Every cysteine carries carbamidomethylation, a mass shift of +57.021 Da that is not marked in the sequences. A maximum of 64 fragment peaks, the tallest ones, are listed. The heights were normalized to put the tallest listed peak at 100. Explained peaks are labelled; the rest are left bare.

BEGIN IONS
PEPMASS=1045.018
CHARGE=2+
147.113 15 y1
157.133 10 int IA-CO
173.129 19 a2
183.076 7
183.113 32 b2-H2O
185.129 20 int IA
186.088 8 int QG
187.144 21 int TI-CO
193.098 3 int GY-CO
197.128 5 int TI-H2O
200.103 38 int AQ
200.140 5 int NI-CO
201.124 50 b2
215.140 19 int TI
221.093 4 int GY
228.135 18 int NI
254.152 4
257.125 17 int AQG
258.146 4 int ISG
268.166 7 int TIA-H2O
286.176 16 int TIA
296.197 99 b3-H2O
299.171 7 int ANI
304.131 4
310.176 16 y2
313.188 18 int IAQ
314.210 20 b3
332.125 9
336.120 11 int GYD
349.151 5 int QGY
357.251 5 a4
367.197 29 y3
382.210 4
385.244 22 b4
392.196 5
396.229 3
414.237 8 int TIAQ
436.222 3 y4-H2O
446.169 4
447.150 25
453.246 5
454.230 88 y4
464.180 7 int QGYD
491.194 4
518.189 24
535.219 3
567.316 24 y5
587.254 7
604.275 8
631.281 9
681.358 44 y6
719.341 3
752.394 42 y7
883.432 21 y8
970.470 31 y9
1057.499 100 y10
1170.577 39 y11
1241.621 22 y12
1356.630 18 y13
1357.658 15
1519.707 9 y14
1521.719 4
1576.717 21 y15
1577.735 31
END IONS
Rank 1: VTIAQGYDALSSMANISGYK, probability 99%
Modified residues: none
Monoisotopic mass: 2088.0198 Da
Intensity explained: 85%
Species: Mus musculus

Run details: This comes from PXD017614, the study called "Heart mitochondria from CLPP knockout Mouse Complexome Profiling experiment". Species sampled: Mus musculus. Sample details: material: heart mitochondria; extract: digitonin, BN-PAGE gel slices. Peptides were produced with trypsin as the protease. What were the spectra measured on? Q Exactive. Multiply charged fragments may be listed at their singly charged m/z, since the data were charge-deconvoluted.